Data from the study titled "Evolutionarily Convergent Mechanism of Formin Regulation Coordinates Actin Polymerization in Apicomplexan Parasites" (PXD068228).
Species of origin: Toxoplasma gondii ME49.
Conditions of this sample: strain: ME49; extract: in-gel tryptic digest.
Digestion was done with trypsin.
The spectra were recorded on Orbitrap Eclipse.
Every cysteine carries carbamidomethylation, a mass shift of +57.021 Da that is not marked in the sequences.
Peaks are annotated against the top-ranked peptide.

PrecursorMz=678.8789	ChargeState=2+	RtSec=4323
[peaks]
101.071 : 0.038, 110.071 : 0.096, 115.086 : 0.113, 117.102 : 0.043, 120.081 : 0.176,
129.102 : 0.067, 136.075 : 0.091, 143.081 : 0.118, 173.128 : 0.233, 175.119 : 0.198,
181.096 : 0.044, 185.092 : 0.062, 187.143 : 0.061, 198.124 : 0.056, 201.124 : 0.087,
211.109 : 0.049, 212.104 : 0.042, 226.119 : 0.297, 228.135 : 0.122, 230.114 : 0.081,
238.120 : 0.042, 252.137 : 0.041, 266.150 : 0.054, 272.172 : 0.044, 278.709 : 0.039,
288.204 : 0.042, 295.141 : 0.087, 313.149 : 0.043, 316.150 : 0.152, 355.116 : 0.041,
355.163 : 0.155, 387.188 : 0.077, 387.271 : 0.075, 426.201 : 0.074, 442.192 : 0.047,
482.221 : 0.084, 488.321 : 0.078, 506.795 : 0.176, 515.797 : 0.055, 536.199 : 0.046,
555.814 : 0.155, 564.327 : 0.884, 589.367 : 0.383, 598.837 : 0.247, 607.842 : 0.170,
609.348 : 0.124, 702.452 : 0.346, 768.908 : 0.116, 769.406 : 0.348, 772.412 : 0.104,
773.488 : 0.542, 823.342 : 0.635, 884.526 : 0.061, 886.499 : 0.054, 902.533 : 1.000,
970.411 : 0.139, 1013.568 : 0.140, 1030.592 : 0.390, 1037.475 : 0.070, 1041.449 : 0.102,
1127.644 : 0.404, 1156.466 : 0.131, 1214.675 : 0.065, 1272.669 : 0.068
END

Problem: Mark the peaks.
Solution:
101.071 Q immonium
115.086 a2
143.081 b2
173.128 int. TV-CO
175.119 y1
185.092 int. SP
198.124 int. PQ-CO
201.124 int. TV
212.104 b3-H2O
226.119 int. PQ
230.114 b3
288.204 y2
295.141 int. SPQ-H2O
313.149 int. SPQ
355.163 int. PQE
387.271 y3
426.201 int. PQEA
442.192 int. SPQE
488.321 y4
506.795 y9-H2O 2+
515.797 y9 2+
555.814 y10-NH3 2+
564.327 y10 2+
589.367 y5
598.837 y11-H2O 2+
607.842 y11 2+
702.452 y6
773.488 y7
884.526 y8-H2O
902.533 y8
1013.568 y9-NH3
1030.592 y9
1127.644 y10
1214.675 y11

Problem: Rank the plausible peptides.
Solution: AASPQEALTTVLR
How sure: 0.99

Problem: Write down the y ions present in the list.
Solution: y1, y2, y3, y4, y5, y6, y7, y8, y9, y10 and y11.